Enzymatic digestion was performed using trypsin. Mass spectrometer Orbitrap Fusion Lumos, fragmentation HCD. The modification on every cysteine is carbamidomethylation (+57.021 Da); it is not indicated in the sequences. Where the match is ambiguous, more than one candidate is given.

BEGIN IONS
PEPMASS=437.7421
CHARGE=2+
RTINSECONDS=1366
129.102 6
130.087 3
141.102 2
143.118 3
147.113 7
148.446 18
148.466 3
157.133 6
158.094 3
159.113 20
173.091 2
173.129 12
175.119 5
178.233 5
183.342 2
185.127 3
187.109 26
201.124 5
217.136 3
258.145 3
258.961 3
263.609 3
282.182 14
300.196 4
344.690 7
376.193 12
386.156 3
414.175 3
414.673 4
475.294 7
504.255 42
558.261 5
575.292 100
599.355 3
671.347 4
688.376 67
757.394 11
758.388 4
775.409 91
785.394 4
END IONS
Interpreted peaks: y1+ +R 175.119; y3+ +NS 376.193; y4+ +Q 504.255; y5+ +A 575.292; y6+ +L 688.376; y6++ 344.690; y7+ +S 775.409; b2+ +VS 187.109; b3+ +L 300.196; y1-NH3+ 158.094; y5-NH3+ 558.261; y6-NH3+ 671.347; y7-H2O+ 757.394; y7-NH3+ 758.388; b3-H2O+ 282.182; a2+ 159.113; int. LA-CO 157.133; int. SL-CO 173.129; int. LA 185.127; int. SL 201.124
First choice: VSLAQNSR
Confidence in the match: 99%
Modified residues: none
Precursor mass error: +3.2 ppm
Matched intensity: 83%
Residues whose order the peaks leave open: N6-S7